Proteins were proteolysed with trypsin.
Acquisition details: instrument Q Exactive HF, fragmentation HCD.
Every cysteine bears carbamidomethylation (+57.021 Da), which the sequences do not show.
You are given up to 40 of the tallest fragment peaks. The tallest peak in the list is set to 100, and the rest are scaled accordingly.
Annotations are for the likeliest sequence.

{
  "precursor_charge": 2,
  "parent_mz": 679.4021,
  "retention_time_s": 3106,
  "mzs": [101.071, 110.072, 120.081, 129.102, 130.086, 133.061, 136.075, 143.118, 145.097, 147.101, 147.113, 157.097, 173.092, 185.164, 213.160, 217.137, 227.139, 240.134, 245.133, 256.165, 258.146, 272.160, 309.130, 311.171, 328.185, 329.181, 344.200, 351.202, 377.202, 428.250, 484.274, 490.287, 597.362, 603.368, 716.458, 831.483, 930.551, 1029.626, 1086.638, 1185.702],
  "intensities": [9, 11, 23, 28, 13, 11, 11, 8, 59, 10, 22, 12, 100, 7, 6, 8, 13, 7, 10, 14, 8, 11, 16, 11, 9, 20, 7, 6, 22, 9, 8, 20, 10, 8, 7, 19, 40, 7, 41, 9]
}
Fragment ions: 147.113 [y1]; 377.202 [y3]; 490.287 [y4]; 603.368 [y5]; 716.458 [y6]; 831.483 [y7]; 930.551 [y8]; 1029.626 [y9]; 1086.638 [y10]; 1185.702 [y11]; 173.092 [b2]; 272.160 [b3]; 329.181 [b4]; 428.250 [b5]; 129.102 [y1-18]; 130.086 [y1-17]; 258.146 [y2-18]; 311.171 [b4-18]; 145.097 [a2]; 157.097 [internal-VG]; 256.165 [internal-VGV]; 328.185 [internal-VDL]
Sequence: TAVGVVDLIITEK
Reliability: 99%
Formula: C61H108N14O20; Error: +2.4 ppm; Matched intensity: 73%; Cleavages seen: 10 of 12; Cleavage: one end was not made by the enzyme